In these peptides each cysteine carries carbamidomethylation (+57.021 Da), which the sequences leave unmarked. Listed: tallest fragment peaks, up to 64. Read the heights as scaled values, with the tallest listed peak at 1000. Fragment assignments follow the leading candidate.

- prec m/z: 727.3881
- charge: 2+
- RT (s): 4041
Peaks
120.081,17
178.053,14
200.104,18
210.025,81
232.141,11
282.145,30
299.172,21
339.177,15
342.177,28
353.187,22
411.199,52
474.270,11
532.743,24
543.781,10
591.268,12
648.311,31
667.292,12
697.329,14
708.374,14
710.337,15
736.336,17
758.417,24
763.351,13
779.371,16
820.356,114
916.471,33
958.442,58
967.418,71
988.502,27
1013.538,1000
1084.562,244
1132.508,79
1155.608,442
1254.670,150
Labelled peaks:
y2 +GR	232.141
y4 +IE	474.270
y8	758.417
y10 +SA	916.471
y11 +P	1013.538
y12 +A	1084.562
y13 +A	1155.608
y14 +V	1254.670
b2 +QA	200.104
b3 +V	299.172
b3-NH3	282.145
b4-NH3	353.187
Interpretation: QAVAAPSAAAAAIEGR
Assignment confidence: 0.99
Other contenders: none
PTMs: none | Mass error: -4.7 ppm | Intensity explained: 73% | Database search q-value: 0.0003 | Species: Chlamydomonas reinhardtii

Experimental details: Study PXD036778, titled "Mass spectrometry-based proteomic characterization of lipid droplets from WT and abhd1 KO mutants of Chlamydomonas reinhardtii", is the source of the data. Species sampled: Chlamydomonas reinhardtii. Lipid droplets isolated by sucrose gradient flotation from French-press lysed N-starved cells, detergent and salt washed, trypsin digested, nanoLC-MS/MS on Q Exactive HF, label-free. Conditions of this sample: material: isolated lipid droplets; treatment: nitrogen starvation; genotype: abhd1-1 knockout. Digestion: trypsin. Acquired on Q Exactive HF.